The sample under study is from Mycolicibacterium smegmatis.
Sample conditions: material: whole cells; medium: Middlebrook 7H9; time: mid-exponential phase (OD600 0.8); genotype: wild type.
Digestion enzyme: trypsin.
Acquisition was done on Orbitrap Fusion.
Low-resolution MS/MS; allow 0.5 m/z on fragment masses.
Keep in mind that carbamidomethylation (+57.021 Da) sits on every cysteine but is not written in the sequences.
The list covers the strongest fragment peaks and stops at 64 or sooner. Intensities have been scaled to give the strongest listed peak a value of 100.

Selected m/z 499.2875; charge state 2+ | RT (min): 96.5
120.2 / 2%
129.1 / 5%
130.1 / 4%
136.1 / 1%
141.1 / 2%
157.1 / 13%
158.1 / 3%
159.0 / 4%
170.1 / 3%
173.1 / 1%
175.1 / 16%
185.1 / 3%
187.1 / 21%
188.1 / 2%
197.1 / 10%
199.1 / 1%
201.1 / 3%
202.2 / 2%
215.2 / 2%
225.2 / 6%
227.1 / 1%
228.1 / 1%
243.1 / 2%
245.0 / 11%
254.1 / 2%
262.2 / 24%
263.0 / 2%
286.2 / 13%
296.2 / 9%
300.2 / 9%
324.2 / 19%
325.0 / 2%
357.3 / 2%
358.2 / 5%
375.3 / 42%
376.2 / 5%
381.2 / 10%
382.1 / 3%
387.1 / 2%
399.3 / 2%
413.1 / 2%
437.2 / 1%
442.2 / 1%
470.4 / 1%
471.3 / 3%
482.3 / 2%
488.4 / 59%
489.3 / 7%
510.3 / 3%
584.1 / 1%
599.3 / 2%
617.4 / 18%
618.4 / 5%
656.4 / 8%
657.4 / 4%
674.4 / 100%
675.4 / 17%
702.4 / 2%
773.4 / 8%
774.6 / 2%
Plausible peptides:
1. [-17.0265]-QLVGEILSR, firm, 99%
Formula: C44H76N12O14 | Precursor mass error: +0.1 ppm | Matched intensity: 80% | Bond coverage: 7 of 8 | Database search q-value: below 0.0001 | Organism: Mycolicibacterium smegmatis | Precursor neutral mass: 996.560 Da | Residues the ladder does not order: Q1-L2
Identified fragments:
y1-H2O	157.1
y1	175.1
a2	197.1
b2	225.2
y4 2+ or y2-NH3	245.0
y2	262.2
a3	296.2
y5-H2O 2+	300.2
b3	324.2
y3-H2O	357.3
y3-NH3	358.2
y3	375.3
y3 M+1	376.2
b4	381.2
b4 M+1	382.1
y4-NH3	471.3
y4	488.4
y4 M+1	489.3
b5	510.3
y5	617.4
y5 M+1	618.4
y6-H2O	656.4
y6	674.4
y6 M+1	675.4
y7	773.4